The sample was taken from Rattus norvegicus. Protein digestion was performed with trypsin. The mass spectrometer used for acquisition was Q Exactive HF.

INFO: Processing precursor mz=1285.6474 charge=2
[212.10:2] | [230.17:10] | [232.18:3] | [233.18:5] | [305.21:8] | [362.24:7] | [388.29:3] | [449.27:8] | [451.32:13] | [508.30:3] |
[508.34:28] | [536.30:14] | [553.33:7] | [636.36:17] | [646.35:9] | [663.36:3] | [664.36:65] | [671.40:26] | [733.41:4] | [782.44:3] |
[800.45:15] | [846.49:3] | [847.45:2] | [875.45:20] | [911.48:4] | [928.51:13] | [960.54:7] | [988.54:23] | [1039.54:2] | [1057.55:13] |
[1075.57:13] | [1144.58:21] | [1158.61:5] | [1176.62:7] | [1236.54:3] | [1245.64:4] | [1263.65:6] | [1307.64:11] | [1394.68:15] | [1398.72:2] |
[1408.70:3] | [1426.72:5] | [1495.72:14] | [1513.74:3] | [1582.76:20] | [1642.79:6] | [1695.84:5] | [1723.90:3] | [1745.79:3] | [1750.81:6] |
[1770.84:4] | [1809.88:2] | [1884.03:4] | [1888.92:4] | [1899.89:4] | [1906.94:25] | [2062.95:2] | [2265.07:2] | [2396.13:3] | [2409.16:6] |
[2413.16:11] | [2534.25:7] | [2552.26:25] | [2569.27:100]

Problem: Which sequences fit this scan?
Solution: [TMTpro]-GSSQPNLSTSYSEQEYGK[TMTpro]
ID confidence: very strong, 99%

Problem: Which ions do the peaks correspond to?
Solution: 212.10 (internal PN); 305.21 (cleaved tag); 362.24 (b(1)); 449.27 (b(2)); 451.32 (y(1)); 508.30 (a(3)); 508.34 (y(2)); 536.30 (b(3)); 636.36 (a(4)); 646.35 (b(4)-H2O); 664.36 (b(4)); 671.40 (y(3)); 782.44 (y(4)-H2O); 800.45 (y(4)); 875.45 (b(6)); 911.48 (y(5)-NH3); 928.51 (y(5)); 960.54 (a(7)); 988.54 (b(7)); 1039.54 (y(6)-H2O); 1057.55 (y(6)); 1075.57 (b(8)); 1144.58 (y(7)); 1158.61 (b(9)-H2O); 1176.62 (b(9)); 1245.64 (b(10)-H2O); 1263.65 (b(10)); 1307.64 (y(8)); 1394.68 (y(9)); 1398.72 (a(11)); 1408.70 (b(11)-H2O); 1426.72 (b(11)); 1495.72 (y(10)); 1513.74 (b(12)); 1582.76 (y(11)); 1642.79 (b(13)); 1695.84 (y(12)); 1770.84 (b(14)); 1809.88 (y(13)); 1888.92 (y(14)-H2O); 1899.89 (b(15)); 1906.94 (y(14)); 2062.95 (b(16))

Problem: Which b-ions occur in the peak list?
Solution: b1, b2, b3, b4, b6, b7, b8, b9, b10, b11, b12, b13, b14, b15 and b16.

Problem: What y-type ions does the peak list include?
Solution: y1, y2, y3, y4, y5, y6, y7, y8, y9, y10, y11, y12, y13 and y14.

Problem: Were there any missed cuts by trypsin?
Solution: The peptide contains none.

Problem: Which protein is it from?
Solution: Epsin 2 (Epn2, F1LQ45), residues 171 to 188.